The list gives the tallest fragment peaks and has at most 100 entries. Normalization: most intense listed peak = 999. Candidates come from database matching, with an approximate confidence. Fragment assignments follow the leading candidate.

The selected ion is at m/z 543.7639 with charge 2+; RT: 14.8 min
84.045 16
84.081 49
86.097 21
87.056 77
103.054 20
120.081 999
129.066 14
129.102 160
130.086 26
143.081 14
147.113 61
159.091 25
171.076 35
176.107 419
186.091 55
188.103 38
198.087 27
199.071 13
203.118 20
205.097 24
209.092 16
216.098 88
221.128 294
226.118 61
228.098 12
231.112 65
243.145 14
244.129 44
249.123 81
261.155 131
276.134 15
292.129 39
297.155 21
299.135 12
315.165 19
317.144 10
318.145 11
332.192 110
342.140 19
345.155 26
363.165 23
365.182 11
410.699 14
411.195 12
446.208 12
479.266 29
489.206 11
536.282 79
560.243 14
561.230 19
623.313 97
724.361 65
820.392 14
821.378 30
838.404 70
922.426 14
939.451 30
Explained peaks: {"147.113": "y1", "261.155": "y2", "332.192": "y3", "536.282": "y5", "623.313": "y6", "724.361": "y7", "838.404": "y8", "939.451": "y9", "249.123": "b2", "363.165": "b3", "129.102": "y1-H2O", "130.086": "y1-NH3", "243.145": "y2-H2O", "244.129": "y2-NH3", "315.165": "y3-NH3", "820.392": "y8-H2O", "821.378": "y8-NH3", "410.699": "y8-H2O++", "411.195": "y8-NH3++", "922.426": "y9-NH3", "231.112": "b2-H2O", "345.155": "b3-H2O", "446.208": "b4-H2O", "221.128": "a2", "188.103": "internal TN-CO", "198.087": "internal TN-H2O", "205.097": "internal GF", "216.098": "internal TN", "276.134": "internal GFA", "292.129": "internal SGF", "299.135": "internal TNT-H2O", "317.144": "internal TNT", "84.081": "immonium K-NH3", "87.056": "immonium N", "120.081": "immonium F"}
Possible identities: {"FTNTSGFANK": "secure, 99%"}
Modified residues: none
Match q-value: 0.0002
Order taken from the database: G6-F7

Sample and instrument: Protease: trypsin. The method of fragmentation was HCD.